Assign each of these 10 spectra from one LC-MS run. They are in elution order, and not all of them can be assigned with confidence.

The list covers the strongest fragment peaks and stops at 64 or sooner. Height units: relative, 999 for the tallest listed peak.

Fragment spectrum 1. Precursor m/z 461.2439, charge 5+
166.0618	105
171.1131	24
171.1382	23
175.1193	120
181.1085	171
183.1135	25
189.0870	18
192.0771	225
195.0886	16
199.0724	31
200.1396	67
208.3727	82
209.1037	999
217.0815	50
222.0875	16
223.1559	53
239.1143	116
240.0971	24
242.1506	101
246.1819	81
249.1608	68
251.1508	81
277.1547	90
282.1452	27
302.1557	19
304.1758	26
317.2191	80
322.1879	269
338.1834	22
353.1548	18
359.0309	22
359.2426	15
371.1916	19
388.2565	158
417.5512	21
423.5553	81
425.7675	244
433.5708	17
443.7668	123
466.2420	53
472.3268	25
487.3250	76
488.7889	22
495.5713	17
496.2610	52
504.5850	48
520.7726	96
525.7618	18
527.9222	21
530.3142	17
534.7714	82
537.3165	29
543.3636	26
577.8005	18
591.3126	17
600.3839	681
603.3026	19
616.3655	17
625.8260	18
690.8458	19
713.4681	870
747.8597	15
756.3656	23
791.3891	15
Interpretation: THNLHIQSHISENSSEVAAVK isolated at M+1, 95%
Fragment ions: 246.1819 = y2, 317.2191 = y3, 388.2565 = y4, 487.3250 = y5, 616.3655 = y6, 239.1143 = b2, 353.1548 = b3, 466.2420 = b4, 603.3026 = b5, 302.1557 = b5(2+), 534.7714 = b9(2+), 591.3126 = b10(2+), 423.5553 = b11(3+), 756.3656 = b13(2+), 504.5850 = b13(3+), 525.7618 = b9-H2O(2+), 625.8260 = b11-H2O(2+), 747.8597 = b13-NH3(2+)

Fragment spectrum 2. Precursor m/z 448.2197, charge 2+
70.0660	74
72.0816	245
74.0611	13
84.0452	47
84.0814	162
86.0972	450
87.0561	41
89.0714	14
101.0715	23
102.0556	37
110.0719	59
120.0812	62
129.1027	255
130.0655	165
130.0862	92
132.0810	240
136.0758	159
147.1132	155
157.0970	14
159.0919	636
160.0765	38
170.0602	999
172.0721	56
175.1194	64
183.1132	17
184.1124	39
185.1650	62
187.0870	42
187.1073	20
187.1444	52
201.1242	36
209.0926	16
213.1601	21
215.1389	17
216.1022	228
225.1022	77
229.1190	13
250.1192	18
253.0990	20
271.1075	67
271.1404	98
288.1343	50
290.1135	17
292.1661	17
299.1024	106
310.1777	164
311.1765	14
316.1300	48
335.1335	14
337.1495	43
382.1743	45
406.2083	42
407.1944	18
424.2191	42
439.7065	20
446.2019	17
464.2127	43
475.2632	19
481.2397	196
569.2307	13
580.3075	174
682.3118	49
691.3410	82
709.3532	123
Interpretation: WEVGNYK, 99%
Fragment ions: 147.1132 = y1, 310.1777 = y2, 424.2191 = y3, 481.2397 = y4, 580.3075 = y5, 709.3532 = y6, 316.1300 = b2, 129.1027 = y1-H2O, 130.0862 = y1-NH3, 292.1661 = y2-H2O, 406.2083 = y3-H2O, 407.1944 = y3-NH3, 464.2127 = y4-NH3, 691.3410 = y6-H2O, 569.2307 = b5-NH3, 288.1343 = a2, 439.7065 = prec-NH3(2+), 271.1404 = VGN internal, 335.1335 = GNY internal, 72.0816 = imm. V, 84.0452 = imm. E-H2O, 84.0814 = imm. K-NH3, 87.0561 = imm. N, 102.0556 = imm. E, 136.0758 = imm. Y, 159.0919 = imm. W

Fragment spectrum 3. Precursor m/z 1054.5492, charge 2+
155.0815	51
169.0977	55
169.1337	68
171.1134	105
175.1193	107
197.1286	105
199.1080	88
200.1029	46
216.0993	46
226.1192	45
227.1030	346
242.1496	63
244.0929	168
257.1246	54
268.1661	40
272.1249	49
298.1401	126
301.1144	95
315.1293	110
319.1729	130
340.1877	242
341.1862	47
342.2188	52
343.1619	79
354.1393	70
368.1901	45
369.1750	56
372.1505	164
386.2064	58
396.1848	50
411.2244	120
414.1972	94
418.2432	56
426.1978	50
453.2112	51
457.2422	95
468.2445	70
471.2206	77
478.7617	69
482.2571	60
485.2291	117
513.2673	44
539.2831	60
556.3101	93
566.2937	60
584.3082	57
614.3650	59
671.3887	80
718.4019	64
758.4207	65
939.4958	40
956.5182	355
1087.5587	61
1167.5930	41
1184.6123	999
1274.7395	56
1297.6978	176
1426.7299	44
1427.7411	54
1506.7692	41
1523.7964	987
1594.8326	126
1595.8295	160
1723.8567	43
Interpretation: GIVN(deam)GAAPELPMPTSGPVVGSR isolated at M+1, 90%
Fragment ions: 175.1193 = y1, 319.1729 = y3, 418.2432 = y4, 614.3650 = y6, 671.3887 = y7, 758.4207 = y8, 956.5182 = y10, 1087.5587 = y11, 1184.6123 = y12, 1297.6978 = y13, 1426.7299 = y14, 1523.7964 = y15, 1594.8326 = y16, 171.1134 = b2, 513.2673 = b6, 584.3082 = b7, 939.4958 = y10-NH3, 1167.5930 = y12-NH3, 1506.7692 = y15-NH3, 566.2937 = b7-H2O, 556.3101 = a7, 155.0815 = GP internal, 169.0977 = AP internal, 169.1337 = PV-CO internal, 197.1286 = PV internal, 199.1080 = PT internal, 200.1029 = GAA internal, 227.1030 = PE internal, 244.0929 = N(deam)GA internal, 272.1249 = VN(deam)G internal, 298.1401 = APE internal, 315.1293 = N(deam)GAA internal, 340.1877 = PEL internal, 343.1619 = VN(deam)GA internal, 369.1750 = AAPE internal, 411.2244 = APEL internal, 539.2831 = PTSGPV internal, 1427.7411 = y14 M+1, 1595.8295 = y16 M+1

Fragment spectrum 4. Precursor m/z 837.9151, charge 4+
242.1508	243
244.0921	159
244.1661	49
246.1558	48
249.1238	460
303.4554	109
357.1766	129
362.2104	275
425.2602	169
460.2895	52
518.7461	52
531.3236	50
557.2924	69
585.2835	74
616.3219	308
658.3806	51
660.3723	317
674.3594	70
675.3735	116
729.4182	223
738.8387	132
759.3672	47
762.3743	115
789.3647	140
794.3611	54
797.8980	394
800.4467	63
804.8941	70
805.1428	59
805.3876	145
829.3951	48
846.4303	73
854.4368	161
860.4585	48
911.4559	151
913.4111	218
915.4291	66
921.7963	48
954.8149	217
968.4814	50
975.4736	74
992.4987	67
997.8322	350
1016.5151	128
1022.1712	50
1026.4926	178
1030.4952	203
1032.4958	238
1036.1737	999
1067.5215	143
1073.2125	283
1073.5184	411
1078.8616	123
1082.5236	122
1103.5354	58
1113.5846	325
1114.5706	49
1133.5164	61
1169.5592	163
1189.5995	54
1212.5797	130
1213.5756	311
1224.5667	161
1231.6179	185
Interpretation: LQDETNLRLEAENNLATYRQEADEATLAR isolated at M+1, 55% or LQDETN(deam)LRLEAENNLATYRQEADEATLAR, 40%
Deamidation and a 13C precursor both add about 1 Da.
Fragment ions (top candidate): 246.1558 = y2, 460.2895 = y4, 531.3236 = y5, 660.3723 = y6, 846.4303 = y8, 975.4736 = y9, 1103.5354 = y10, 762.3743 = y13(2+), 797.8980 = y14(2+), 854.4368 = y15(2+), 911.4559 = y16(2+), 968.4814 = y17(2+), 1189.5995 = y21(2+), 954.8149 = y25(3+), 997.8322 = y26(3+), 1036.1737 = y27(3+), 1078.8616 = y28(3+), 242.1508 = b2, 357.1766 = b3, 829.3951 = y8-NH3

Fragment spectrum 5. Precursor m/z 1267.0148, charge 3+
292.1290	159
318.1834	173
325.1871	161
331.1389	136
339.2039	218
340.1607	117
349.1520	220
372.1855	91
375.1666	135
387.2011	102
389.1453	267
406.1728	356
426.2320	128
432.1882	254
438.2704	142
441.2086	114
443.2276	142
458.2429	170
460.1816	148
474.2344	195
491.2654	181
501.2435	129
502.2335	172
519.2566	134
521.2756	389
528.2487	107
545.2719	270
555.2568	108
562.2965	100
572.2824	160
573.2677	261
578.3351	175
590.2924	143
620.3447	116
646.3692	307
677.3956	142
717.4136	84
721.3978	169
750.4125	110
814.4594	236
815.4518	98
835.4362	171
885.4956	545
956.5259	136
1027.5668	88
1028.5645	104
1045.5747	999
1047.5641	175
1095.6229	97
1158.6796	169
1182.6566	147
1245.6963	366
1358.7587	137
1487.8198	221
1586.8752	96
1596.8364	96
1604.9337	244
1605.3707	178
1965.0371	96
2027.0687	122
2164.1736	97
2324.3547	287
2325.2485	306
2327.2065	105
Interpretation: NSFGLAPAAPLQVHAPLSPN(deam)QTVEISLPLNTVGSVMK, 40% or NSFGLAPAAPLQVHAPLSPNQ(deam)TVEISLPLNTVGSVMK, 25% or NSFGLAPAAPLQ(deam)VHAPLSPNQTVEISLPLNTVGSVMK, 10%
Too few site-determining ions to place the modification firmly.
Fragment ions (top candidate): 521.2756 = y5, 620.3447 = y6, 721.3978 = y7, 835.4362 = y8, 1045.5747 = y10, 1245.6963 = y12, 1487.8198 = y14, 1586.8752 = y15, 2325.2485 = y22, 1605.3707 = y31(2+), 349.1520 = b3, 406.1728 = b4, 519.2566 = b5, 590.2924 = b6, 1027.5668 = y10-H2O, 331.1389 = b3-H2O, 389.1453 = b4-NH3, 501.2435 = b5-H2O, 502.2335 = b5-NH3, 572.2824 = b6-H2O, 573.2677 = b6-NH3, 491.2654 = a5, 562.2965 = a6, 292.1290 = SFG internal, 318.1834 = FGL internal, 325.1871 = PLN internal, 339.2039 = PLQ internal, 372.1855 = NTVG internal, 438.2704 = PLQV internal, 578.3351 = PAAPLQ internal, 646.3692 = PLQVHA internal, 1028.5645 = y10-H2O M+1

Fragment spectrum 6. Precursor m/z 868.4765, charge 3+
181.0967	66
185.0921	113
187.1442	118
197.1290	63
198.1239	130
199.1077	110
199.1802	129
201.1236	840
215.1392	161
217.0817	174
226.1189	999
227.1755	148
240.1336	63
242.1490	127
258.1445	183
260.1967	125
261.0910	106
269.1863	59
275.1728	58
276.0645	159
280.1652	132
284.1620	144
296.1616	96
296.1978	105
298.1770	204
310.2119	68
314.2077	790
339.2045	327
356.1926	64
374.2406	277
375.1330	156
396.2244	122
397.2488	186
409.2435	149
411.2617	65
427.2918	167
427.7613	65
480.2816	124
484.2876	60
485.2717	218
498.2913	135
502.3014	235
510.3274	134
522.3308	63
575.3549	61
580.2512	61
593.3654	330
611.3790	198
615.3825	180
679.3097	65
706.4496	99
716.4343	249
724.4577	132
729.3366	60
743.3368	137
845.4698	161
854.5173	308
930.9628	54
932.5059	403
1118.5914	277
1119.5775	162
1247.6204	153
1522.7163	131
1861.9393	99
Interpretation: SLLLTTIPQIGSMEWSETLQNLK isolated at M+1, 98%
Fragment ions: 260.1967 = y2, 374.2406 = y3, 502.3014 = y4, 615.3825 = y5, 716.4343 = y6, 845.4698 = y7, 932.5059 = y8, 1118.5914 = y9, 1247.6204 = y10, 1522.7163 = y13, 930.9628 = y16(2+), 201.1236 = b2, 314.2077 = b3, 427.2918 = b4, 484.2876 = y4-H2O, 485.2717 = y4-NH3, 296.1978 = b3-H2O, 510.3274 = b5-H2O, 611.3790 = b6-H2O, 724.4577 = b7-H2O, 187.1442 = LT-CO internal, 197.1290 = LT-H2O internal, 198.1239 = PQ-CO internal, 199.1802 = LL-CO internal, 215.1392 = LT internal, 217.0817 = SE internal, 226.1189 = PQ internal, 227.1755 = LL internal, 240.1336 = IGS-H2O internal, 242.1490 = QI internal, 258.1445 = IGS internal, 261.0910 = ME internal, 339.2045 = IPQ internal, 356.1926 = LQN internal, 396.2244 = PQIG internal

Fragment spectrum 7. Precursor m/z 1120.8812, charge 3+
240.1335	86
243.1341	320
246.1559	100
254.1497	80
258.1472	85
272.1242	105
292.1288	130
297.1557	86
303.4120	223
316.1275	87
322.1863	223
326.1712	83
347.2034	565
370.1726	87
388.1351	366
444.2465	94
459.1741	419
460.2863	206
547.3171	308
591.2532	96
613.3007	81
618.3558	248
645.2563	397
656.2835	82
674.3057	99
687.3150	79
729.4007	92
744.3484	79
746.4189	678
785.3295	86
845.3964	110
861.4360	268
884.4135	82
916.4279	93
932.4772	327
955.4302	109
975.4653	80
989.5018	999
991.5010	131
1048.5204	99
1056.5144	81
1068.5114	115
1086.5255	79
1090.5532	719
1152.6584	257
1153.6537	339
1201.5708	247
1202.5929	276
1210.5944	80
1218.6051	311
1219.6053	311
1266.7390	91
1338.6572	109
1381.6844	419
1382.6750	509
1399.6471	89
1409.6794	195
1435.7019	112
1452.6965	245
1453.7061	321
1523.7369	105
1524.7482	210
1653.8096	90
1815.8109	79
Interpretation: LETTWMTALGLSEMAAEAAYQTGADQASITAR isolated at M+2, 90%
Fragment ions: 246.1559 = y2, 347.2034 = y3, 460.2863 = y4, 547.3171 = y5, 618.3558 = y6, 746.4189 = y7, 861.4360 = y8, 932.4772 = y9, 989.5018 = y10, 1090.5532 = y11, 1218.6051 = y12, 1381.6844 = y13, 1452.6965 = y14, 1523.7369 = y15, 243.1341 = b2, 1201.5708 = y12-NH3, 1435.7019 = y14-NH3, 326.1712 = b3-H2O, 613.3007 = b5-H2O, 744.3484 = b6-H2O, 845.3964 = b7-H2O, 916.4279 = b8-H2O, 1086.5255 = b10-H2O, 272.1242 = AAE internal, 292.1288 = YQ internal, 1219.6053 = y12 M+1, 1453.7061 = y14 M+1, 1524.7482 = y15 M+1

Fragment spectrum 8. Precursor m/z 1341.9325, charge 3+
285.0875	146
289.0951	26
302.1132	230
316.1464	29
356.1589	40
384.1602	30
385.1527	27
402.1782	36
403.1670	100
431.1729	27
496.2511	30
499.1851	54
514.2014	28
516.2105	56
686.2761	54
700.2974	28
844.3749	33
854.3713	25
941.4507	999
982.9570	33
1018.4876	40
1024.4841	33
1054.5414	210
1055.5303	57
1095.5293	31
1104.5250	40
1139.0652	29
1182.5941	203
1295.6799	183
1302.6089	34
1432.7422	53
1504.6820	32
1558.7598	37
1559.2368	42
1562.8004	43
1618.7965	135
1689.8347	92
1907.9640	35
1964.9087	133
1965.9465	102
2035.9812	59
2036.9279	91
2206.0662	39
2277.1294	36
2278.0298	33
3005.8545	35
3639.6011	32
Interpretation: WDVDTSWQC(cam)LEYYAGLAGSMAGEHIQLPGGSFGYTR isolated at M+1, 70% or WDVDTSWQ(deam)C(cam)LEYYAGLAGSMAGEHIQLPGGSFGYTR, 20%
Deamidation and a 13C precursor both add about 1 Da.
Fragment ions (top candidate): 496.2511 = y4, 941.4507 = y9, 1054.5414 = y10, 1182.5941 = y11, 1295.6799 = y12, 1432.7422 = y13, 1618.7965 = y15, 1689.8347 = y16, 1964.9087 = y19, 982.9570 = y19(2+), 2035.9812 = y20, 1018.4876 = y20(2+), 2206.0662 = y22, 2277.1294 = y23, 1139.0652 = y23(2+), 302.1132 = b2, 516.2105 = b4, 686.2761 = b6-H2O, 289.0951 = QC(cam) internal, 385.1527 = C(cam)LE-H2O internal, 402.1782 = SWQ internal, 403.1670 = C(cam)LE internal

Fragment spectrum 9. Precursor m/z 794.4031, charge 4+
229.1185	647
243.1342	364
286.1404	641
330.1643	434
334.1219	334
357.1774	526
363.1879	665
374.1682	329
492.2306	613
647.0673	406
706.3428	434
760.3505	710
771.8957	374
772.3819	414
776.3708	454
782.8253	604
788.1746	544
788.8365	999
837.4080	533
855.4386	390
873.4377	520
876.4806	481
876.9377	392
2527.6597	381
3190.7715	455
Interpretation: SLEMLELGLSEAQVMMALSNHLNAVESEK isolated at M+1, 85%
Fragment ions: 363.1879 = y3, 492.2306 = y4, 776.3708 = y7, 771.8957 = y14(2+), 837.4080 = y15(2+), 772.3819 = y28(4+), 330.1643 = b3, 873.4377 = b8, 855.4386 = b8-H2O

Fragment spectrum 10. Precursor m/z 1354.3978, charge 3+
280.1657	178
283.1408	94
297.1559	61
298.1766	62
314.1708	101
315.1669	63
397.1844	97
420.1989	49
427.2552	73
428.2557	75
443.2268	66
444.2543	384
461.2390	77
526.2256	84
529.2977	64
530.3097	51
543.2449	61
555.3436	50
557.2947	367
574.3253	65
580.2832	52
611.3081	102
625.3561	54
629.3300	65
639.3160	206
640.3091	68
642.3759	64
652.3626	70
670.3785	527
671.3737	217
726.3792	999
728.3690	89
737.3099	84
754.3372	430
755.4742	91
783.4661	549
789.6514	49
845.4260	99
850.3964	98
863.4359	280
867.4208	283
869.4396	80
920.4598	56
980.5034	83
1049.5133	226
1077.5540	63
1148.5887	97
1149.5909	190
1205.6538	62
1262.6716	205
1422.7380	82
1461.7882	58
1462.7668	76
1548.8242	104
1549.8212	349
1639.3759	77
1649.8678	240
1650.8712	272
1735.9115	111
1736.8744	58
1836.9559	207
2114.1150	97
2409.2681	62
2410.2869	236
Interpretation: DKAELILPN(deam)GQEIDIPISYLTSVSSLIVWHPANPAEK isolated at M+2, 60% or DKAELILPNGQEIDIPISYLTSVSSLIVWHPANPAEK isolated at M+3, 20% or DKAELILPNGQ(deam)EIDIPISYLTSVSSLIVWHPANPAEK isolated at M+2, 5%
Deamidation and a 13C precursor both add about 1 Da.
Fragment ions (top candidate): 629.3300 = y6, 726.3792 = y7, 863.4359 = y8, 1049.5133 = y9, 1148.5887 = y10, 1461.7882 = y13, 1548.8242 = y14, 2409.2681 = y22, 315.1669 = b3, 557.2947 = b5, 670.3785 = b6, 783.4661 = b7, 1422.7380 = b13, 1650.8712 = b15, 611.3081 = y6-H2O, 845.4260 = y8-H2O, 297.1559 = b3-H2O, 652.3626 = b6-H2O, 529.2977 = a5, 280.1657 = PIS-H2O internal, 283.1408 = PAN internal, 298.1766 = PIS internal, 314.1708 = AEL internal, 420.1989 = HPAN internal, 427.2552 = AELI internal, 461.2390 = PISY internal, 574.3253 = PISYL internal, 1149.5909 = y10 M+1, 1549.8212 = y14 M+1, 2410.2869 = y22 M+1

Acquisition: The sample material stems from Felis catus. Conditions of this sample: material: brain tissue; health: healthy. Digestion was done with trypsin. Spectra from Q Exactive HF, fragmentation method HCD.